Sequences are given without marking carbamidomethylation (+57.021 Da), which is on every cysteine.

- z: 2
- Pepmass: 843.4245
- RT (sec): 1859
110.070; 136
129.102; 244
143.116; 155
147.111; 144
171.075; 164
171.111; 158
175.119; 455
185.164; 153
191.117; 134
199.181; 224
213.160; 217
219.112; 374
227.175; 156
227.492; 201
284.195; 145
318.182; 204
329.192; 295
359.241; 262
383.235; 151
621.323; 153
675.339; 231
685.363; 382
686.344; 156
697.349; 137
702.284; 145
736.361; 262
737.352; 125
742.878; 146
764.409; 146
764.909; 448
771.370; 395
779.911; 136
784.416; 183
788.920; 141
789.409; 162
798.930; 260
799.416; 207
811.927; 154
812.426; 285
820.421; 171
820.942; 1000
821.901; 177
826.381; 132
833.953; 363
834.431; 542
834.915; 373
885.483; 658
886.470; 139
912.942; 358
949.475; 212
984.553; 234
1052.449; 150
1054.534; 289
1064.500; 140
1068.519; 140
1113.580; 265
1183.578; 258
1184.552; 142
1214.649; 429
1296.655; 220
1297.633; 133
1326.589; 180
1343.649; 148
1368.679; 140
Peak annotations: 175.119 (y1), 329.192 (y3), 685.363 (y7), 784.416 (y8), 885.483 (y9), 984.553 (y10), 1113.580 (y11), 1214.649 (y12), 702.284 (b7), 129.102 (a2), 834.431 (prec-18^2), 834.915 (prec-17^2)
Peptide: VGGEETEVTVGGLEPGR
Reliability: 0.99
Modifications: none
Precursor mass error: +4.5 ppm
Explained intensity: 28%
Cleavages seen: 8 of 16
From protein: Tenascin-X (TN-X, O18977)
Position in protein: 3102-3118
Precursor neutral mass: 1684.834 Da

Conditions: The sample under study is from Bos taurus. Experimental condition: strain: Holstein; material: rumen epithelium. The digestion used trypsin. Acquisition: HCD on Q Exactive HF.